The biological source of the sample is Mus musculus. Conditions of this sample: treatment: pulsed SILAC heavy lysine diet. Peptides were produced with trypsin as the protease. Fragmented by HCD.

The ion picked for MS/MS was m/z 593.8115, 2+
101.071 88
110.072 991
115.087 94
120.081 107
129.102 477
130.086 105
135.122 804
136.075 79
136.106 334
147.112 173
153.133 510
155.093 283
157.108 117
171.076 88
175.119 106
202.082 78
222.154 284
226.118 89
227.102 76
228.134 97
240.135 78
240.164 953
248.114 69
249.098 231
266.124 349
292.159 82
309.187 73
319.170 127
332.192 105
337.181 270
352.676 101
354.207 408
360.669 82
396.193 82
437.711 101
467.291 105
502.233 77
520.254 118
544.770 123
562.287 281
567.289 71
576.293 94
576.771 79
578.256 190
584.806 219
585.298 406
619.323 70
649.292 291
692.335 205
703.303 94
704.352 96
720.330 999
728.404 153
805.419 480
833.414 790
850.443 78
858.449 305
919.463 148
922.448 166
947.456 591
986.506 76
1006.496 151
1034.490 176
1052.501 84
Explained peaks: imm H = 110.072, imm F = 120.081, y1-H2O+ = 135.122, y1-NH3+ = 136.106, y1+ = 153.133, internal NS = 202.082, y2-H2O+ = 222.154, internal LN = 228.134, y2+ = 240.164, y3-NH3+ = 337.181, y3+ = 354.207, b6++ = 360.669, y4+ = 467.291, parent-H2O++ = 584.806, parent-NH3++ = 585.298, b5+ = 649.292, a6+ = 692.335, b6-NH3+ = 703.303, b6+ = 720.330, a7+ = 805.419, b7+ = 833.414, a8+ = 919.463, b8+ = 947.456, a9+ = 1006.496, b9+ = 1034.490, y9+ = 1052.501
Proposed peptide: K(+6.02)FDHDALNSK(+6.02)
ID confidence: fairly high
Modifications: a heavy SILAC label on K1 and a heavy SILAC label on K10 | Error: -8.1 ppm | Intensity explained: 65% | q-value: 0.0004 | Precursor neutral mass: 1185.608 Da | Order not shown by the fragments: F2-D5